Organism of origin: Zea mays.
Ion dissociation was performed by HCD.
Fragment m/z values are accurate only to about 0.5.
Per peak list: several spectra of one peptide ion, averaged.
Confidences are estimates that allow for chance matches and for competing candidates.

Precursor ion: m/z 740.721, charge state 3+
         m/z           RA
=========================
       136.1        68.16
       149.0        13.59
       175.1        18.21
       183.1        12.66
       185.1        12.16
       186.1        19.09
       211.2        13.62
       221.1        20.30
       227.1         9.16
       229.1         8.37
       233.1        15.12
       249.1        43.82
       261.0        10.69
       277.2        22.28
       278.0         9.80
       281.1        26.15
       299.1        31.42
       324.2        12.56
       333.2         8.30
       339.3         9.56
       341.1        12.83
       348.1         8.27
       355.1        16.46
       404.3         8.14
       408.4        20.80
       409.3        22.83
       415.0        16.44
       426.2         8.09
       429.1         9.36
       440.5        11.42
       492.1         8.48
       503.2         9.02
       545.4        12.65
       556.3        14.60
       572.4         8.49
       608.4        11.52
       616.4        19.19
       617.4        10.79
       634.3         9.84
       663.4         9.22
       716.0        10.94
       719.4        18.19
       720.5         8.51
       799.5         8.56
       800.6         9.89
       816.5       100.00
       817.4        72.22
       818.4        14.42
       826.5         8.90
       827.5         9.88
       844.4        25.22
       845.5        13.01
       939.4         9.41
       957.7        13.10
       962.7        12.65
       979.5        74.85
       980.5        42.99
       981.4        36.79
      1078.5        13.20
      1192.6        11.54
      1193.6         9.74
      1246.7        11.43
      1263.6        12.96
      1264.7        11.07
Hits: {"YLAGTGAPLLANVYPYFAYR": "99%"}
Modified residues: none
Formula: C108H154N24O27
Intensity explained: 50%
Cleavages seen: 13 of 19
Annotated peaks:
imm Y	136.1
y1	175.1
a2	249.1
b2	277.2
b3	348.1
y3	409.3
y4	556.3
b7-18	616.4
b7	634.3
y5	719.4
y5 iso1	720.5
y6	816.5
b9-18	826.5
b9	844.4
b9 iso1	845.5
b10	957.7
y7	979.5
y7 iso1	980.5
y8	1078.5
y9	1192.6
y9 iso1	1193.6
y10-17	1246.7
y10	1263.6
y10 iso1	1264.7